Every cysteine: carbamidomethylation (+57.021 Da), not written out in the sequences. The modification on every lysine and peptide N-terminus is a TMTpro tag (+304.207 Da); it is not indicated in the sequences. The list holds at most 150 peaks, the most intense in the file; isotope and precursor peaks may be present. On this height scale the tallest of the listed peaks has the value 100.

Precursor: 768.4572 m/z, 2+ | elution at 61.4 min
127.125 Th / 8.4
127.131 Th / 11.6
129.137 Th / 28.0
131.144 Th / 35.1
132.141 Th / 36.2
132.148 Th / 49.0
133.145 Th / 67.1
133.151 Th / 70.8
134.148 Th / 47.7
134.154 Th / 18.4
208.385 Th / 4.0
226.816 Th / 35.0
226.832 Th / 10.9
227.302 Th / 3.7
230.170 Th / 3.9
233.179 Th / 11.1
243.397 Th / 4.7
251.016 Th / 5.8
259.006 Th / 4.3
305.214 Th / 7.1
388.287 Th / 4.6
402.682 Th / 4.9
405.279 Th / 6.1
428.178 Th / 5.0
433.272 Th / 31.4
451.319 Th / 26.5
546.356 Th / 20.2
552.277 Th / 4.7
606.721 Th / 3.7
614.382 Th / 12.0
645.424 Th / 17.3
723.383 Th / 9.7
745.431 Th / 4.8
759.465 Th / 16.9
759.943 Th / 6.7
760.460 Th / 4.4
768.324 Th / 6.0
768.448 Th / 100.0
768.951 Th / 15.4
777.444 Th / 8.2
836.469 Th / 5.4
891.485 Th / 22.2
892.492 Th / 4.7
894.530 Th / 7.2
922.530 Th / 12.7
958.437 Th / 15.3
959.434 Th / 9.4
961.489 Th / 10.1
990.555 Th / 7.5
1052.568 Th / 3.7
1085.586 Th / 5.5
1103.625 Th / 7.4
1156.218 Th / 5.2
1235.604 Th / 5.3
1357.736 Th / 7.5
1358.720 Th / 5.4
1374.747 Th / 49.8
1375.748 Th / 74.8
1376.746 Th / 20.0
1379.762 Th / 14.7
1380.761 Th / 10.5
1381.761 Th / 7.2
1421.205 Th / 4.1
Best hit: QLVNYYK
Conf.: high, 99%
Intensity explained: 54%; Bonds covered: 6 of 6; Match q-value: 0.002; Termini: one end was not made by the enzyme; Order not fixed by the main ion series: none
Assigned peaks:
ion	m/z
y1	451.319
y2	614.382
y3	777.444
y4	891.485
y5	990.555
b1	433.272
b2	546.356
b3	645.424
b4	759.465
b5	922.530
b6	1085.586
a1	405.279
a5	894.530
p-17^2	759.943
whole tag	305.214
reporter ion	127.125
reporter ion	127.131
reporter ion	129.137
reporter ion	131.144
reporter ion	132.141
reporter ion	132.148
reporter ion	133.145
reporter ion	133.151
reporter ion	134.148
reporter ion	134.154
y4 M+1	892.492

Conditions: enzyme=trypsin. Spectrometer: Orbitrap Fusion Lumos.